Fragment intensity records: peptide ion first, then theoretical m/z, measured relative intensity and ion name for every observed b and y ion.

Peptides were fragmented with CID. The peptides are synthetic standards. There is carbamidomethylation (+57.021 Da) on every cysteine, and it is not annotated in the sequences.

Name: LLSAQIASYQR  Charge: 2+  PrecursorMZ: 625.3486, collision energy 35
> [175.119,7] y1+
> [227.175,144] b2+
> [303.178,119] y2+
> [312.659,1] y5++
> [314.207,74] b3+
> [369.201,2] y6++
> [385.245,49] b4+
> [433.230,67] y7++
> [466.241,299] y3+
> [468.749,48] y8++
> [512.265,129] y9++
> [513.303,292] b5+
> [553.273,1000] y4+
> [568.807,99] y10++
> [697.424,402] b7+
> [737.394,677] y6+
> [784.456,100] b8+
> [865.453,470] y7+
> [936.490,199] y8+
> [947.520,61] b9+
> [1023.522,863] y9+
> [1075.578,80] b10+
> [1136.606,9] y10+

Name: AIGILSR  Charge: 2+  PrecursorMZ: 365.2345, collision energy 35
> [175.119,11] y1+
> [185.128,306] b2+
> [242.150,30] b3+
> [262.151,49] y2+
> [273.174,6] y5++
> [329.716,21] y6++
> [355.234,173] b4+
> [375.235,260] y3+
> [468.318,42] b5+
> [488.319,32] y4+
> [545.341,1000] y5+
> [555.350,7] b6+
> [658.425,1] y6+

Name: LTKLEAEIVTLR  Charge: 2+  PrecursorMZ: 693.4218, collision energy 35
> [215.139,10] b2+
> [288.203,22] y2+
> [343.234,61] b3+
> [365.727,14] y6++
> [389.251,142] y3+
> [393.224,1] b7++
> [401.245,2] y7++
> [456.318,241] b4+
> [465.766,3] y8++
> [488.319,172] y4+
> [499.300,5] b9++
> [522.308,5] y9++
> [585.361,143] b5+
> [586.356,1000] y10++
> [601.403,187] y5+
> [606.366,5] b11++
> [636.880,237] y11++
> [656.398,101] b6+
> [730.446,230] y6+
> [785.440,77] b7+
> [801.483,512] y7+
> [898.524,86] b8+
> [930.525,859] y8+
> [997.593,111] b9+
> [1043.609,633] y9+
> [1098.641,26] b10+
> [1171.704,65] y10+
> [1211.725,29] b11+
> [1272.752,5] y11+

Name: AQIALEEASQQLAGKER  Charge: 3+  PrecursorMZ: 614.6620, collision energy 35
> [175.119,1] y1+
> [200.103,74] b2+
> [245.143,1] y4++
> [280.661,2] y5++
> [304.162,1] y2+
> [313.187,49] b3+
> [337.203,1] y6++
> [384.224,23] b4+
> [401.233,3] y7++
> [432.257,1] y3+
> [465.262,5] y8++
> [489.278,5] y4+
> [497.308,24] b5+
> [508.778,15] y9++
> [544.296,23] y10++
> [560.315,2] y5+
> [608.818,12] y11++
> [626.351,6] b6+
> [673.339,108] y12++
> [673.399,108] y6+
> [729.881,122] y13++
> [755.393,5] b7+
> [765.400,352] y14++
> [801.458,1] y7+
> [821.942,1000] y15++
> [826.430,4] b8+
> [834.434,1] b16++
> [885.971,1] y16++
> [913.463,2] b9+
> [929.516,1] y8+
> [1016.548,1] y9+
> [1041.521,1] b10+
> [1087.585,1] y10+
> [1169.580,1] b11+
> [1282.664,1] b12+
> [1345.671,1] y12+